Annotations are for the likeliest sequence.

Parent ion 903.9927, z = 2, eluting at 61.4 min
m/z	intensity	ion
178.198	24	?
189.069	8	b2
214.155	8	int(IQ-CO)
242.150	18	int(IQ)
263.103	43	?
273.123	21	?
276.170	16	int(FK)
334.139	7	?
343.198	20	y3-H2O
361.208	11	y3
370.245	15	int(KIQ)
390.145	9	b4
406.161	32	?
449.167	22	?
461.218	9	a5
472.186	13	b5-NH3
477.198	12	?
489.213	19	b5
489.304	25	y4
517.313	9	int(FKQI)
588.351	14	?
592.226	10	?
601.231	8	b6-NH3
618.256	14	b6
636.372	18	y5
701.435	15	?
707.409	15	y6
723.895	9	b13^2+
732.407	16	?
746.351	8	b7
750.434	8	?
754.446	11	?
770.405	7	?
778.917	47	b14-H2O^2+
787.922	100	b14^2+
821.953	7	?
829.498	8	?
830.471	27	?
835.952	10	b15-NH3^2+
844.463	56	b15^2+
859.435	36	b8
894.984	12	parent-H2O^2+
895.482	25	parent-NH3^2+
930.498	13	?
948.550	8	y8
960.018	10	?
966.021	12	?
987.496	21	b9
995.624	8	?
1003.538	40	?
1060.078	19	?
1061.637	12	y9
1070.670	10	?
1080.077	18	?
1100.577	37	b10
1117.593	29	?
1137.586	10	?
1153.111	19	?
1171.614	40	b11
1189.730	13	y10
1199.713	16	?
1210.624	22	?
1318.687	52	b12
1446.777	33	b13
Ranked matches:
1. GMSNVEKIQLAFKQIT	confident
Modifications: none
Formula: C80H135N21O24S
Calculated monoisotopic mass: 1805.9710 Da
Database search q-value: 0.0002
From protein: Uncharacterized protein (LOC112291799, A0A2K1JIX3)
Position in protein: 24-39
Species: Physcomitrium patens

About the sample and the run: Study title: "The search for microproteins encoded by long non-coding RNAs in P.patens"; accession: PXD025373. Sample source (organism): Physcomitrium patens. Sample conditions: material: gametophore; extract: endogenous peptides. No enzymatic digestion preceded the measurement of these peptides. Mass spectrometer Q Exactive HF, fragmentation HCD.